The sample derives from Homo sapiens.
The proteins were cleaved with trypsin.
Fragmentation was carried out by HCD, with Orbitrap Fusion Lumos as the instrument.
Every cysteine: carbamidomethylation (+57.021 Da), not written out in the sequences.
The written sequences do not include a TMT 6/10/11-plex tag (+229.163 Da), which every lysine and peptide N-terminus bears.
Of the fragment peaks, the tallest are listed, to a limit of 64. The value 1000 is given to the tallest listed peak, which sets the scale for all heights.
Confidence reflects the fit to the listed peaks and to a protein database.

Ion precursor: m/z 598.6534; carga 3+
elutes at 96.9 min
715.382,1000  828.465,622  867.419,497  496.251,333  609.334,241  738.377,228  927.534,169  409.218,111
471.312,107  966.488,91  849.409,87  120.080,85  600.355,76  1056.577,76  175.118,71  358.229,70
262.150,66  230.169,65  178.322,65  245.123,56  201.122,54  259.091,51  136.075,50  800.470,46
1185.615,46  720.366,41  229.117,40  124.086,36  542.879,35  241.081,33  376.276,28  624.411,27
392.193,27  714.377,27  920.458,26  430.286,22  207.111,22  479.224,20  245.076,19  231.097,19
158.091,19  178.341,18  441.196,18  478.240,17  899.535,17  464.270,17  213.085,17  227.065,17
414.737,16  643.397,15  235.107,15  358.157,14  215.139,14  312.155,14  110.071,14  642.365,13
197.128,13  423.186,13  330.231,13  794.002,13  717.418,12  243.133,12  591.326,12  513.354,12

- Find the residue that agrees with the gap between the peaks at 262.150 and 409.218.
  The match is phenylalanine (F): gap 147.068, residue mass 147.068.

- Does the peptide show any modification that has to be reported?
  No modification to report.

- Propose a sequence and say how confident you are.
  QLEDLVEELSFSR, very high, 99%

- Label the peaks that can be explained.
  120.080 [F immonium], 158.091 [y1-NH3], 175.118 [y1], 201.122 [internal LS], 207.111 [internal SF-CO], 215.139 [internal LE-CO], 227.065 [internal ED-H2O], 229.117 [internal DL], 230.169 [intact tag], 231.097 [internal EE-CO], 235.107 [internal SF], 241.081 [internal EE-H2O], 243.133 [internal LE], 245.076 [internal ED], 245.123 [y2-NH3], 259.091 [internal EE], 262.150 [y2], 330.231 [a1], 358.229 [b1], 392.193 [y3-NH3], 409.218 [y3], 471.312 [b2], 478.240 [y4-H2O], 479.224 [y4-NH3], 496.251 [y4], 591.326 [y5-H2O], 600.355 [b3], 609.334 [y5], 715.382 [b4], 720.366 [y6-H2O], 738.377 [y6], 800.470 [a5], 828.465 [b5], 849.409 [y7-H2O], 867.419 [y7], 899.535 [a6], 927.534 [b6], 966.488 [y8], 1056.577 [b7], 1185.615 [b8]

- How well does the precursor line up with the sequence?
  Referenced to the computed m/z of 598.6543, the error is -1.5 ppm.

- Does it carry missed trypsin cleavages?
  No, none.

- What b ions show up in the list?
  b1, b2, b3, b4, b5, b6, b7 and b8.

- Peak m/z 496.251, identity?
  The ion y4 accounts for m/z 496.251: the last 4 residues (SFSR), charge 1+.